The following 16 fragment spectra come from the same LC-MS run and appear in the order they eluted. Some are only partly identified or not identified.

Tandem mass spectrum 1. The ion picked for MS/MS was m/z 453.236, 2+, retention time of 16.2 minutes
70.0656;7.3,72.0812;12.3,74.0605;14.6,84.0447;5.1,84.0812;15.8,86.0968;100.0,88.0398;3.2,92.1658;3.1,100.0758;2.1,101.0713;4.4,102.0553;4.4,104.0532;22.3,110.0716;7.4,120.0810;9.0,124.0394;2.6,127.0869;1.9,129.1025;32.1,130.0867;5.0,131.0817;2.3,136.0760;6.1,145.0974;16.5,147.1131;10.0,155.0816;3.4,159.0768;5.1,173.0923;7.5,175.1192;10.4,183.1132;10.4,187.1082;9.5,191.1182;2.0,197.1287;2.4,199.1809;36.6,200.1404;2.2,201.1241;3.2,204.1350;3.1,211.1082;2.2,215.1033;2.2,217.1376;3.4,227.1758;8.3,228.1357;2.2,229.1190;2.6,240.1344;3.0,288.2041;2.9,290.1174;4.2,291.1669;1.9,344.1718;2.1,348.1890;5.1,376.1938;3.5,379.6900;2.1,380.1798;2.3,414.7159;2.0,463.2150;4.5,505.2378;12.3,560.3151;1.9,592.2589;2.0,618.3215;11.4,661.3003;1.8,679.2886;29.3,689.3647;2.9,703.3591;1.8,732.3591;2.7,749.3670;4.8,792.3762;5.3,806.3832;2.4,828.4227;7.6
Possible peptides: {"LLSEDGSGK": "almost certain"}
Explained peaks:
m/z 84.0447: imm. E-H2O
m/z 84.0812: imm. K-NH3
m/z 86.0968: imm. L/I
m/z 88.0398: imm. D
m/z 102.0553: imm. E
m/z 129.1025: y_1-H2O
m/z 130.0867: y_1-NH3
m/z 147.1131: y_1
m/z 183.1132: internal LS-H2O
m/z 187.1082: y_2-NH3
m/z 199.1809: a_2
m/z 201.1241: internal LS
m/z 204.1350: y_2
m/z 227.1758: b_2
m/z 291.1669: y_3
m/z 348.1890: y_4
m/z 463.2150: y_5
m/z 592.2589: y_6
m/z 679.2886: y_7
m/z 792.3762: y_8

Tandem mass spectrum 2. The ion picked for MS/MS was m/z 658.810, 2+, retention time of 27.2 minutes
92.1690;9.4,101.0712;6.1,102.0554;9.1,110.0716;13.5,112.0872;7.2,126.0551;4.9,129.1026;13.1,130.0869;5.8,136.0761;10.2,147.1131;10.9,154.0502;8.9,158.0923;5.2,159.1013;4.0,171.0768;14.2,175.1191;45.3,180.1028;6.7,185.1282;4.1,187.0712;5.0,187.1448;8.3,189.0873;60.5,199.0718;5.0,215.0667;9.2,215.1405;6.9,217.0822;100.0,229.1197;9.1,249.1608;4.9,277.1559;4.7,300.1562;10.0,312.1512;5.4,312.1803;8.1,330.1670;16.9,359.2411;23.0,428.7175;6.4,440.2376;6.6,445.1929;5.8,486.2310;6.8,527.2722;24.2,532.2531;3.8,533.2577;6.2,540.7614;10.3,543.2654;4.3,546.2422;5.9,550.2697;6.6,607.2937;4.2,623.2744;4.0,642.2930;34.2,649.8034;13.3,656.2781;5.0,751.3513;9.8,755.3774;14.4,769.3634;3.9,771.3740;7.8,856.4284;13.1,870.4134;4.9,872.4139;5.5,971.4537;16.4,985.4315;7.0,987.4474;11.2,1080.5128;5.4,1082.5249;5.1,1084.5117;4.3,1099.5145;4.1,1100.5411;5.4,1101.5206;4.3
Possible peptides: unassigned

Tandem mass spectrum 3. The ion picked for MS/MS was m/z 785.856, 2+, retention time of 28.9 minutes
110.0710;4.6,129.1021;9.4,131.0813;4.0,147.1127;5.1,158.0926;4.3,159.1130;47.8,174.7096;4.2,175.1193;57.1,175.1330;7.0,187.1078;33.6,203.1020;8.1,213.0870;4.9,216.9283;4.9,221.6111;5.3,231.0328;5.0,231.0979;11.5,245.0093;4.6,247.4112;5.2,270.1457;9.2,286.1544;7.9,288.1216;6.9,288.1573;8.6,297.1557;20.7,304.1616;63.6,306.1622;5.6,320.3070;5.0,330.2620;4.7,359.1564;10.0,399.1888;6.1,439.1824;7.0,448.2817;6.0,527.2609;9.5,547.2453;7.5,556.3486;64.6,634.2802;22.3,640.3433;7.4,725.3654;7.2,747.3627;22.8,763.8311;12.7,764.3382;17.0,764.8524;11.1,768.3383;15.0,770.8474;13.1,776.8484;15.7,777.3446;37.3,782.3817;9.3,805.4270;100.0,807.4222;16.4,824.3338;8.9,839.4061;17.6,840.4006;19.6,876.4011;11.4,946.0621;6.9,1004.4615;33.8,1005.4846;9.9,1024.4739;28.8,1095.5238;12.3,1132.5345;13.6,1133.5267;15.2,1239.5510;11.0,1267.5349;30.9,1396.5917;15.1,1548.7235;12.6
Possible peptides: {"SVTEQGAELSNEER plus a sodium ion in place of a proton (+21.982 Da), site not determined": "highly likely"}
Explained peaks:
m/z 158.0926: y_1-NH3
m/z 159.1130: a_2
m/z 175.1193: y_1
m/z 187.1078: b_2
m/z 270.1457: b_3-H2O
m/z 286.1544: y_2-H2O
m/z 288.1573: b_3
m/z 304.1616: y_2
m/z 439.1824: b_4
m/z 547.2453: y_4
m/z 634.2802: y_5
m/z 747.3627: y_6
m/z 776.8484: parent-H2O^2+
m/z 777.3446: parent-NH3^2+
m/z 824.3338: b_8
m/z 876.4011: y_7
m/z 1004.4615: y_9
m/z 1024.4739: b_10
m/z 1132.5345: y_10
m/z 1239.5510: a_12
m/z 1267.5349: b_12
m/z 1396.5917: b_13

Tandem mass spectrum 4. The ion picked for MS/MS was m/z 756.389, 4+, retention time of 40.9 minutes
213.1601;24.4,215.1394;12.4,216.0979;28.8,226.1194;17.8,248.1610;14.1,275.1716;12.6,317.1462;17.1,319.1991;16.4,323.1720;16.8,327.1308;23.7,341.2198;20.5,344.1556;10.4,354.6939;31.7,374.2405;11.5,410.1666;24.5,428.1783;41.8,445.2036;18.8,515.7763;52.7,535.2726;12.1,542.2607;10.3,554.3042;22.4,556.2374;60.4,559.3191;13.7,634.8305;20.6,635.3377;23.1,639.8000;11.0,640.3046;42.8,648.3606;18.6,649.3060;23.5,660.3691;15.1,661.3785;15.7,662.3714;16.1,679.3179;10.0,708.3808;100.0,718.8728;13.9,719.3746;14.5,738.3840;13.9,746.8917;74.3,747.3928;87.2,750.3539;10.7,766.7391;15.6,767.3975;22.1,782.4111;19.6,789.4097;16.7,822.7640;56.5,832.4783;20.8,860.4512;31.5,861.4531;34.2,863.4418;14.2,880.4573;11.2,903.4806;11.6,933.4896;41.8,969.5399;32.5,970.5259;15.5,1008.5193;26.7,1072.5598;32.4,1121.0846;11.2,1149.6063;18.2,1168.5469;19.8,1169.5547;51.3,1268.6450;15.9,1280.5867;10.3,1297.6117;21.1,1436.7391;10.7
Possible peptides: none found

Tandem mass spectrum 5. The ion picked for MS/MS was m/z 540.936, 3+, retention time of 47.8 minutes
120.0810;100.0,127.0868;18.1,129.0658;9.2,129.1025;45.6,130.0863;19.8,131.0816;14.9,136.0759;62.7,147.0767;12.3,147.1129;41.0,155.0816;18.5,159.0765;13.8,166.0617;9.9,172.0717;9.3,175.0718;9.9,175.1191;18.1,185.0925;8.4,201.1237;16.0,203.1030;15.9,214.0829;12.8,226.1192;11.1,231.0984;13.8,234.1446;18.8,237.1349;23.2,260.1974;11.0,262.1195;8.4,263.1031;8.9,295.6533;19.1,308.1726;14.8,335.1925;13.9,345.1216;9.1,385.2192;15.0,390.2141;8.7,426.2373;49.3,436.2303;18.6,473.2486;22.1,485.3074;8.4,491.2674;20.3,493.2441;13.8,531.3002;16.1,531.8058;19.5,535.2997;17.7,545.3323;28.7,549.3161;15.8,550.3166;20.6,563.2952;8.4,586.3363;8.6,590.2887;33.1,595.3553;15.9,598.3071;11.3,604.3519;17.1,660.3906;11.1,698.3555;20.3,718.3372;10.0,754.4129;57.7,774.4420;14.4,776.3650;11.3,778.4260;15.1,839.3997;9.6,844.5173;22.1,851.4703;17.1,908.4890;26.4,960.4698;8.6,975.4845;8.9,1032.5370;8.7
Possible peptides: {"(+57.02)-LHQVYFDAPSC(+57.02)VK": "about even", "LH(+57.02)QVYFDAPSC(+57.02)VK": "less likely"}
The doubt is over which residue is modified.
Explained peaks (first sequence):
m/z 120.0810: imm. F
m/z 129.1025: y_1-H2O
m/z 130.0863: y_1-NH3
m/z 136.0759: imm. Y
m/z 147.1129: y_1
m/z 295.6533: y_5^2+
m/z 308.1726: b_2
m/z 345.1216: internal PSC(+57.02)
m/z 436.2303: b_3
m/z 493.2441: y_4
m/z 535.2997: b_4
m/z 590.2887: y_5
m/z 698.3555: b_5
m/z 776.3650: y_7
m/z 960.4698: b_7

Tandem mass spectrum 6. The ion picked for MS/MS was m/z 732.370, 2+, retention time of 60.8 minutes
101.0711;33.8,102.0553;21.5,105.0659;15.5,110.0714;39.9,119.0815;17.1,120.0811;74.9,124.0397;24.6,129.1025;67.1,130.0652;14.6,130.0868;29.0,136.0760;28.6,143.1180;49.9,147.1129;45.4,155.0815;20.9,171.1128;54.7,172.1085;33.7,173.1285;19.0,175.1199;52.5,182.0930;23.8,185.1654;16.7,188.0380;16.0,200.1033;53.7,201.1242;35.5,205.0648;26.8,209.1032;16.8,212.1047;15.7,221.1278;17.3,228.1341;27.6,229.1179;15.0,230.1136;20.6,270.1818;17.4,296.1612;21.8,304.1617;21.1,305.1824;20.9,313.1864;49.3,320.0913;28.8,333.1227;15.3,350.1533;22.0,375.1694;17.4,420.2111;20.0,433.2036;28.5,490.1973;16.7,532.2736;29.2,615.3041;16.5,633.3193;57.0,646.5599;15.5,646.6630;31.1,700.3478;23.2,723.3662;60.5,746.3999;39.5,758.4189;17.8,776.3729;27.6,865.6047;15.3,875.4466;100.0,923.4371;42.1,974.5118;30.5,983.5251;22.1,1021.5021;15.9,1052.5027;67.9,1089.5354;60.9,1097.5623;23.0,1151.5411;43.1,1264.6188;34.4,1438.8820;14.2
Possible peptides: {"QALVEFENIDSAK": "almost certain"}
Explained peaks:
m/z 101.0711: a_1
m/z 102.0553: imm. E
m/z 120.0811: imm. F
m/z 129.1025: y_1-H2O
m/z 130.0868: y_1-NH3
m/z 147.1129: y_1
m/z 172.1085: a_2
m/z 182.0930: b_2-H2O
m/z 200.1033: b_2
m/z 201.1242: y_2-NH3
m/z 296.1612: b_3-NH3
m/z 305.1824: y_3
m/z 313.1864: b_3
m/z 420.2111: y_4
m/z 723.3662: parent-H2O^2+
m/z 776.3729: y_7
m/z 923.4371: y_8
m/z 1052.5027: y_9
m/z 1151.5411: y_10
m/z 1264.6188: y_11

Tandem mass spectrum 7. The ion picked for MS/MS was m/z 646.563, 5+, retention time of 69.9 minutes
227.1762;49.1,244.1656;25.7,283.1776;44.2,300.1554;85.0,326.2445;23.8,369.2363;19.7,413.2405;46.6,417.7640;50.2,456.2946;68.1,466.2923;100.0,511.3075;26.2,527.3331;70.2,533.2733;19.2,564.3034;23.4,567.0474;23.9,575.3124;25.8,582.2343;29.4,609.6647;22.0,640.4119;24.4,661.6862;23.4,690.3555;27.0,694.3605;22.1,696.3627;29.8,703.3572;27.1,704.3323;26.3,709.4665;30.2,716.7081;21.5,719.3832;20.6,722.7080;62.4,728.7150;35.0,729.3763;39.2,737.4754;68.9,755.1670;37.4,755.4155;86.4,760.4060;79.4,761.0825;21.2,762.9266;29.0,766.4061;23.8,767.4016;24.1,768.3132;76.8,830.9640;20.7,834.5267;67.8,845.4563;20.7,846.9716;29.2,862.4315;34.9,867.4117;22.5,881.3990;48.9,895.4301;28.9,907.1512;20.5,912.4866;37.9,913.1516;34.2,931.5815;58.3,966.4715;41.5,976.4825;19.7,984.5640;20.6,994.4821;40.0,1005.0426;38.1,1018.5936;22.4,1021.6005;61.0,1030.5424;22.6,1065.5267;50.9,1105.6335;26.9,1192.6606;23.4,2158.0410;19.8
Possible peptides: {"LPPGKPGVGDVSRPFSPPIHSSSPPPIAPLAR selected as M+1": "highly likely"}
Explained peaks:
m/z 283.1776: internal PGK
m/z 369.2363: y_7^2+
m/z 417.7640: y_8^2+
m/z 456.2946: y_4
m/z 466.2923: y_9^2+
m/z 527.3331: y_5
m/z 575.3124: y_17^3+
m/z 640.4119: y_6
m/z 737.4754: y_7
m/z 766.4061: b_23^3+
m/z 834.5267: y_8
m/z 912.4866: y_27^3+
m/z 931.5815: y_9
m/z 1018.5936: y_10
m/z 1105.6335: y_11
m/z 1192.6606: y_12

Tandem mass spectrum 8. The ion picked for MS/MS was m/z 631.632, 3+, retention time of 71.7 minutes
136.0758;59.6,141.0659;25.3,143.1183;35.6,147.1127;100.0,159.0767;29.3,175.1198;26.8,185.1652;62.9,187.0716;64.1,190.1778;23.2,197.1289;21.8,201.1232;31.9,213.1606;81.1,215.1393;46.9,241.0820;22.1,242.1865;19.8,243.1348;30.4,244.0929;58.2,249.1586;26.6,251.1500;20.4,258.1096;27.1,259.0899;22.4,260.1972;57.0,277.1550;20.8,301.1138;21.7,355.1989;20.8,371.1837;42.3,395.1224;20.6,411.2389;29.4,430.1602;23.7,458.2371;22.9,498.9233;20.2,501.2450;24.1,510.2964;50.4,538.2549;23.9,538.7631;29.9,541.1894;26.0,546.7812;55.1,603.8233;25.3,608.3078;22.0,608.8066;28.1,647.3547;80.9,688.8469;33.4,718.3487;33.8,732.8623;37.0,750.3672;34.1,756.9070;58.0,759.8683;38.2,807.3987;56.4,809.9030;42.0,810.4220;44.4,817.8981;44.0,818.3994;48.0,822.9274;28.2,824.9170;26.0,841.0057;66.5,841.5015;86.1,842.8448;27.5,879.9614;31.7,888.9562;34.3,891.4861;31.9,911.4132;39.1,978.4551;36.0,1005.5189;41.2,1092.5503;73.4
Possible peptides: {"AGEGN(+0.98)EEISNMIHSYIK": "more likely than not", "AGEGNEEISNMIHSYIK selected as M+1": "less likely"}
A deamidated peptide is hard to tell from a heavier isotope of the unmodified one.
Explained peaks (first sequence):
m/z 136.0758: imm. Y
m/z 147.1127: y_1
m/z 242.1865: y_2-H2O
m/z 244.0929: internal GEG
m/z 258.1096: b_3
m/z 260.1972: y_2
m/z 430.1602: b_5
m/z 501.2450: internal IHSY
m/z 510.2964: y_4
m/z 541.1894: b_6-H2O
m/z 546.7812: y_9^2+
m/z 647.3547: y_5
m/z 818.3994: y_14^2+
m/z 891.4861: y_7
m/z 911.4132: y_16^2+
m/z 1005.5189: y_8
m/z 1092.5503: y_9

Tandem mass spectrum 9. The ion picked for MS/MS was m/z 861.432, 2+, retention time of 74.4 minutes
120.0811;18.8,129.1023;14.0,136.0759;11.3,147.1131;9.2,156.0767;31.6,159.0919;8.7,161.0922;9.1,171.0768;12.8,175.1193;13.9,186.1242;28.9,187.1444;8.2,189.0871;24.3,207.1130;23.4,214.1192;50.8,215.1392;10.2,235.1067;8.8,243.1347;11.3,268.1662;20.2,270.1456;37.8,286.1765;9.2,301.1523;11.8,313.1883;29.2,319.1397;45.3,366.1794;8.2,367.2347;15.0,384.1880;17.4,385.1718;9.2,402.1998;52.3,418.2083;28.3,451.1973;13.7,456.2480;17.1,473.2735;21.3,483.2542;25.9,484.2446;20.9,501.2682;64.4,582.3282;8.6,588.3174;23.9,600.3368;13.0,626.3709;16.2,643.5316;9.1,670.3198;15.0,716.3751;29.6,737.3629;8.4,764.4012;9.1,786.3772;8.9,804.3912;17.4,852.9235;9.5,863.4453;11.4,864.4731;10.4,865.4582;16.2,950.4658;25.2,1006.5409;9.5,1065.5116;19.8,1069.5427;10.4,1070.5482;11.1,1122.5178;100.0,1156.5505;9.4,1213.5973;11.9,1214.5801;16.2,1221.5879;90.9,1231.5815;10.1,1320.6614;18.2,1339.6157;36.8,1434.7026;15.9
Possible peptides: {"TSVNVVGDSFGAGIVYH": "almost certain"}
Explained peaks:
m/z 120.0811: imm. F
m/z 136.0759: imm. Y
m/z 156.0767: y_1
m/z 161.0922: a_2
m/z 171.0768: b_2-H2O
m/z 186.1242: internal VN-CO
m/z 189.0871: b_2
m/z 207.1130: internal SF-CO
m/z 214.1192: internal VN
m/z 235.1067: internal SF
m/z 270.1456: b_3-H2O
m/z 301.1523: internal SVN
m/z 313.1883: internal VNV
m/z 319.1397: y_2
m/z 384.1880: b_4-H2O
m/z 385.1718: b_4-NH3
m/z 402.1998: b_4
m/z 418.2083: y_3
m/z 473.2735: a_5
m/z 483.2542: b_5-H2O
m/z 484.2446: b_5-NH3
m/z 501.2682: b_5
m/z 582.3282: b_6-H2O
m/z 588.3174: y_5
m/z 600.3368: b_6
m/z 716.3751: y_7
m/z 852.9235: parent-NH3^2+
m/z 863.4453: y_8
m/z 950.4658: y_9
m/z 1065.5116: y_10
m/z 1122.5178: y_11
m/z 1221.5879: y_12
m/z 1320.6614: y_13
m/z 1434.7026: y_14

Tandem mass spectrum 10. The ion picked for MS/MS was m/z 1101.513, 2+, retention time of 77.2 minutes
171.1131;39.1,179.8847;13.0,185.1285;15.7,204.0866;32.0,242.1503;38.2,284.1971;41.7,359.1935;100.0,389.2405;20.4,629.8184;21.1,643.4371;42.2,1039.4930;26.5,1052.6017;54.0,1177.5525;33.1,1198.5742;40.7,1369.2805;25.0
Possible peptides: {"GILQGC(+57.02)NQMC(+57.02)AGYLFQPDK selected as M+2": "about even"}
Explained peaks:
m/z 171.1131: b_2
m/z 242.1503: internal LQ
m/z 284.1971: b_3
m/z 359.1935: y_3
m/z 1198.5742: y_10

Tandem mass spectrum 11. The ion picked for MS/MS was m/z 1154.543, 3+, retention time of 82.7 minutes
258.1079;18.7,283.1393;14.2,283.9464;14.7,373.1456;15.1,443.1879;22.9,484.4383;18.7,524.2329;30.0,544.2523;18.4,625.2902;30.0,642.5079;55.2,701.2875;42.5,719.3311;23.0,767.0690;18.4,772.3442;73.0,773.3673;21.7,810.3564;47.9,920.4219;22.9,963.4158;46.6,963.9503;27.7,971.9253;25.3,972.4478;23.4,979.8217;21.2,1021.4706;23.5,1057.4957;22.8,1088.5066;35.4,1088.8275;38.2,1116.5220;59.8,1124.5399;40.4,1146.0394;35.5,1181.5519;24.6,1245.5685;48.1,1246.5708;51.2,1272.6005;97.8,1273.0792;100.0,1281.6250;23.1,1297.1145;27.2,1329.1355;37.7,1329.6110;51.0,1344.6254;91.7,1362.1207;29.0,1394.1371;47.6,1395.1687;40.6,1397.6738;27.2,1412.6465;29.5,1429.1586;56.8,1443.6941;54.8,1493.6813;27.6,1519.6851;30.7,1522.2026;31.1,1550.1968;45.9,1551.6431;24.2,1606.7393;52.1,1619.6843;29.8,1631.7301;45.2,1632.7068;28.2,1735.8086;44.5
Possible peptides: {"VVYGGGAAEISC(+57.02)ALAVSQEADKC(+57.02)PTLEQYAM(+15.99)R selected as M+1": "less likely", "VVYGGGAAEISC(+57.02)ALAVSQ(+0.98)EADKC(+57.02)PTLEQYAM(+15.99)R": "less likely"}
A deamidated peptide is hard to tell from a heavier isotope of the unmodified one.
Explained peaks (first sequence):
m/z 963.4158: y_16-NH3^2+
m/z 971.9253: y_16^2+
m/z 1021.4706: y_17^2+
m/z 1124.5399: y_9
m/z 1272.6005: y_22^2+
m/z 1297.1145: y_23-CH4SO^2+
m/z 1329.1355: y_23^2+
m/z 1412.6465: y_11
m/z 1429.1586: y_25^2+
m/z 1550.1968: y_29^2+
m/z 1631.7301: y_30^2+

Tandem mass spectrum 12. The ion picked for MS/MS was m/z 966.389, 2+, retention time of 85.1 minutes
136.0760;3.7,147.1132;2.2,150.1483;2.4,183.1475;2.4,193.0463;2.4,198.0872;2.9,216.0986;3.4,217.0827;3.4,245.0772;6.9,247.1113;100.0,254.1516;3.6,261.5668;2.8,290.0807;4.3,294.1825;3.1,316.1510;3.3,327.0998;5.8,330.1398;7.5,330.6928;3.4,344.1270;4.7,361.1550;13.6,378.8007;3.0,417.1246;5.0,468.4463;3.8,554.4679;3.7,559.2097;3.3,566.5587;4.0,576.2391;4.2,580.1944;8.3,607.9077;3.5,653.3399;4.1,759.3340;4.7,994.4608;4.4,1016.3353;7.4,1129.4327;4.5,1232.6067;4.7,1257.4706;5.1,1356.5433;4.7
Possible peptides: {"DEGDYFC(+57.02)ELQVSGANPM": "almost certain"}
Explained peaks:
m/z 136.0760: imm. Y
m/z 198.0872: internal SGA-H2O
m/z 216.0986: internal SGA
m/z 217.0827: a_2
m/z 245.0772: b_2
m/z 247.1113: y_2
m/z 290.0807: internal C(+57.02)E
m/z 330.1398: internal SGAN
m/z 344.1270: y_3-NH3
m/z 361.1550: y_3
m/z 417.1246: b_4
m/z 559.2097: y_6-NH3
m/z 576.2391: y_6
m/z 580.1944: b_5
m/z 1016.3353: b_8
m/z 1129.4327: b_9
m/z 1257.4706: b_10
m/z 1356.5433: b_11

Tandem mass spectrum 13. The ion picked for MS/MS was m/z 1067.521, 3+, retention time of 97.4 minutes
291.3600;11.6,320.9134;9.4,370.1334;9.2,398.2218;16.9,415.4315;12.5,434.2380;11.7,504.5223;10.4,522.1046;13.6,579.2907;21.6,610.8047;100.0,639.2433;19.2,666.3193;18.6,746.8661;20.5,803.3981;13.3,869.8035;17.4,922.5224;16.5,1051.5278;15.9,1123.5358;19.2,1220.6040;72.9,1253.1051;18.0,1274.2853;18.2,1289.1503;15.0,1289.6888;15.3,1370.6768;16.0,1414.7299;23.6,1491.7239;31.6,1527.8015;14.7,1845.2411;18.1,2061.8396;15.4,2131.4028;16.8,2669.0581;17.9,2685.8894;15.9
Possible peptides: {"GGTSPYNTLIAESVGFNPSSPPVFNSPGSYR selected as M+1": "about even", "GGTSPYN(+0.98)TLIAESVGFNPSSPPVFNSPGSYR": "less likely"}
A deamidated peptide is hard to tell from a heavier isotope of the unmodified one.
Explained peaks (first sequence):
m/z 579.2907: y_5
m/z 610.8047: y_11^2+
m/z 666.3193: y_6
m/z 1123.5358: y_10
m/z 1220.6040: y_11
m/z 1253.1051: y_24-H2O^2+
m/z 1491.7239: y_14

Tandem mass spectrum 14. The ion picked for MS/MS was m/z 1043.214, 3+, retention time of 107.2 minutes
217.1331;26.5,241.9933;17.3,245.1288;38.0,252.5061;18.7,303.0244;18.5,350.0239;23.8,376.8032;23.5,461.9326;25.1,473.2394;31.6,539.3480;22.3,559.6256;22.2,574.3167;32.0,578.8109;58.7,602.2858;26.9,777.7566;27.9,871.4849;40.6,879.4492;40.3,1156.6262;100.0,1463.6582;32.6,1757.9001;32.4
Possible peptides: {"VAPLATTEDSLASIPFIDEPTSPSIDLQAK selected as M+1": "about even"}
Explained peaks:
m/z 217.1331: internal PF-CO
m/z 245.1288: internal PF
m/z 473.2394: internal PFID
m/z 574.3167: y_5
m/z 578.8109: y_11^2+
m/z 871.4849: y_8
m/z 879.4492: y_16^2+
m/z 1156.6262: y_11
m/z 1757.9001: y_16

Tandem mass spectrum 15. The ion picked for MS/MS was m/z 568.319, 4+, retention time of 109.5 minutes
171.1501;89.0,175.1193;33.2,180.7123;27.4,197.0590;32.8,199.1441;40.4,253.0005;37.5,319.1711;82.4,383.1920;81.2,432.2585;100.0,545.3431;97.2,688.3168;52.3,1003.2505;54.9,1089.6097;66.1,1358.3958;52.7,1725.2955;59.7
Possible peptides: {"VVPVADIITPNQFEAELLSGR selected as M+2": "highly likely"}
Explained peaks:
m/z 171.1501: a_2
m/z 175.1193: y_1
m/z 199.1441: b_2
m/z 319.1711: y_3
m/z 383.1920: internal PVAD
m/z 432.2585: y_4
m/z 545.3431: y_5

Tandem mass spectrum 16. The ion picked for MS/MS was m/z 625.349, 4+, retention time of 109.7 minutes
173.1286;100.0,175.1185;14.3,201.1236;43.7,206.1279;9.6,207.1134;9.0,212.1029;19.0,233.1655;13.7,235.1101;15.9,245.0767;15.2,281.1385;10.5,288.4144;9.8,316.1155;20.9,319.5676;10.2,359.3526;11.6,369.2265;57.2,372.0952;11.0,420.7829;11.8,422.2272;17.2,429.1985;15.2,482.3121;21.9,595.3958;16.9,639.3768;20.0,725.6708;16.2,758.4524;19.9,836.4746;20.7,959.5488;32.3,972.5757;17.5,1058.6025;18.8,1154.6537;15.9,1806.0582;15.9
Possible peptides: {"FSTGGLSISGLNPLPNPSYLLPPR selected as M+1": "more likely than not"}
Explained peaks:
m/z 175.1185: y_1
m/z 207.1134: a_2
m/z 235.1101: b_2
m/z 369.2265: y_3
m/z 482.3121: y_4
m/z 595.3958: y_5
m/z 758.4524: y_6
m/z 959.5488: y_18-NH3^2+

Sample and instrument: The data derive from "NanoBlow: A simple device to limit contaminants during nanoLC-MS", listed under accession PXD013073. Species of origin: Mus musculus. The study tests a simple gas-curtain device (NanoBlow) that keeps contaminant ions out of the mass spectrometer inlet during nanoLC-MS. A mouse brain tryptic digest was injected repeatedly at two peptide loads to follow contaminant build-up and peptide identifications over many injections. Whole mouse brain lysed in SDC, reduced/alkylated, trypsin digested, HLB-SPE cleanup; Easy-nLC 1000 with 7 cm C18-AQ column, 12 or 120 min gradients, Q Exactive positive mode, top-15 DDA HCD. Experimental condition: material: brain tryptic digest; dose: 100 ng peptide injected. The digestion used trypsin. Mass spectrometer: Q Exactive. Fragmentation method: HCD.